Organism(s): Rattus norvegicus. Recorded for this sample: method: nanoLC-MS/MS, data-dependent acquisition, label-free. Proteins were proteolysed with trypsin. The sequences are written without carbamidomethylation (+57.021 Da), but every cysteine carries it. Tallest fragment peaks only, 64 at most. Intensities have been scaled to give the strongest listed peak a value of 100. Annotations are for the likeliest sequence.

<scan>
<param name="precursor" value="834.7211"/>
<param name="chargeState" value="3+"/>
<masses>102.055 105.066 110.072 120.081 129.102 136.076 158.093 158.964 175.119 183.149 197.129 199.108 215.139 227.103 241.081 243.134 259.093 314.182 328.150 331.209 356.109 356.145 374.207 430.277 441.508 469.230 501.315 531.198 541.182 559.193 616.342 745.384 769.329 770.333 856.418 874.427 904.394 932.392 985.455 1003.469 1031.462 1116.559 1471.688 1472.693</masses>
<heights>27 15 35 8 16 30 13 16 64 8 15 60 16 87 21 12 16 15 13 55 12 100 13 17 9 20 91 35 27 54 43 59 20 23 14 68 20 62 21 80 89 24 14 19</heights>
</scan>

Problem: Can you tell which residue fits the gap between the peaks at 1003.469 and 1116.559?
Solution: Difference 113.090, in line with leucine or isoleucine (L/I) (residue mass 113.084).

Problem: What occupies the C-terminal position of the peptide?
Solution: The residue is arginine (R).

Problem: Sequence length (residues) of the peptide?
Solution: The peptide is 22 residues long.

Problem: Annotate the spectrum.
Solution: 102.055: immonium E | 110.072: immonium H | 136.076: immonium Y | 158.093: y1-NH3+ | 175.119: y1+ | 197.129: internal VP | 199.108: internal PE-CO | 215.139: internal EL-CO | 227.103: internal PE | 241.081: internal EE-H2O | 243.134: internal EL | 259.093: internal EE | 314.182: y3-NH3+ | 331.209: y3+ | 356.145: internal PEE | 374.207: internal PLY | 430.277: y4+ | 469.230: internal PEEL | 501.315: y5+ | 531.198: a5+ | 541.182: b5-H2O+ | 559.193: b5+ | 616.342: y6+ | 745.384: y7+ | 769.329: b7+ | 856.418: y8-H2O+ | 874.427: y8+ | 904.394: a8+ | 932.392: b8+ | 985.455: y9-H2O+ | 1003.469: y9+ | 1031.462: b9+ | 1116.559: y10+ | 1471.688: y13+ | 1472.693: y13+ M+1

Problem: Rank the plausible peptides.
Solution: SCSSHPLYVPEELEEEDAVGVR (0.99)

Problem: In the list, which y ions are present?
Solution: y1, y3, y4, y5, y6, y7, y8, y9, y10 and y13.

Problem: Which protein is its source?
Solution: isopentenyl-diphosphate Delta-isomerase (LOC134484812, A0ABK0LDG6), residues 84 to 105; number of other genes with the same peptide: 5.